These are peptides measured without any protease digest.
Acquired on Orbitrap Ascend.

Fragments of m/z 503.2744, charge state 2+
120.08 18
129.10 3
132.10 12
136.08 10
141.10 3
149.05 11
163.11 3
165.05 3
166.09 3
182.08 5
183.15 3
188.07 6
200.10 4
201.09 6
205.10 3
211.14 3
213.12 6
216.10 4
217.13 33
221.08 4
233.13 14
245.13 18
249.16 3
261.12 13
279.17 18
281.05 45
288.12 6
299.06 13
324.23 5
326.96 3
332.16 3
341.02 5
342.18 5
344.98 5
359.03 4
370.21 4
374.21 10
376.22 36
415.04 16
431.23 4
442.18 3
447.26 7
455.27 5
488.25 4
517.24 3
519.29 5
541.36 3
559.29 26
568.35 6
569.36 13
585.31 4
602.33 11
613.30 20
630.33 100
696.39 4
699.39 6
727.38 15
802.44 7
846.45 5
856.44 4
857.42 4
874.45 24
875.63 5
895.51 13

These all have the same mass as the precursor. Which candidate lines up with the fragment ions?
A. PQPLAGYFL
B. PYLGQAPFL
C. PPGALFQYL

Candidate B.

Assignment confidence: very high
Ion assignments: {"630.33": "b6", "376.22": "y3", "217.13": "int PF-CO", "559.29": "b5", "874.45": "b8", "613.30": "b6-NH3", "120.08": "Imm-F", "245.13": "int PF", "279.17": "y2", "727.38": "b7", "233.13": "a2", "261.12": "b2", "132.10": "y1", "602.33": "a6", "374.21": "b3", "136.08": "Imm-Y", "447.26": "y4", "699.39": "a7", "846.45": "a8", "370.21": "int LGQA", "857.42": "b8-NH3", "431.23": "b4", "856.44": "b8-H2O", "200.10": "int QA"}